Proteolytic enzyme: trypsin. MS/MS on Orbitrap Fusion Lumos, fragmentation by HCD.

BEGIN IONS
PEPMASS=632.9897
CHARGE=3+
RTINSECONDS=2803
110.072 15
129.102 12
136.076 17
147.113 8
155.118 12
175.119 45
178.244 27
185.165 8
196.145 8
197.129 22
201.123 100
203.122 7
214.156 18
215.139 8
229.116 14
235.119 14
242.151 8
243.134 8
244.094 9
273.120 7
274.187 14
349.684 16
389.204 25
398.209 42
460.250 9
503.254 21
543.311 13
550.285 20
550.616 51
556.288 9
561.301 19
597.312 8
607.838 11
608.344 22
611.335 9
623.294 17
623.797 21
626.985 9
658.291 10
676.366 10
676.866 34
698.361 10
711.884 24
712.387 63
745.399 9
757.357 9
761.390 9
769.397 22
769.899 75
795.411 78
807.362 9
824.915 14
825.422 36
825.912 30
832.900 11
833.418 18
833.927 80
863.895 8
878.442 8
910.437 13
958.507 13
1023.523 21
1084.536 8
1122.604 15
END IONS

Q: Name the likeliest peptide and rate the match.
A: QIESAM(ox)VVLDPHTGEVR
Certainty: 99%

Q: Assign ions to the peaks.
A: 175.119 = y1 +R, 274.187 = y2 +V, 460.250 = y4 +GE, 561.301 = y5 +T, 698.361 = y6 +H, 349.684 = y6++, 795.411 = y7 +P, 398.209 = y7++, 910.437 = y8 +D, 1023.523 = y9 +L, 1122.604 = y10 +V, 611.335 = y11++ +V, 242.151 = b2 +QI, 389.204 = y7-H2O++, 503.254 = y9-H2O++, 658.291 = b6-H2O, 757.357 = b7-H2O, 1084.536 = b10-H2O, 214.156 = a2, 626.985 = precursor-H2O+++, 110.072 = immonium H

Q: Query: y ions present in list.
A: y1, y2, y4, y5, y6, y7, y8, y9, y10 and y11.

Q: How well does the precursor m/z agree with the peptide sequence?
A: Using the theoretical m/z of 632.9876, one obtains an error of +3.2 ppm.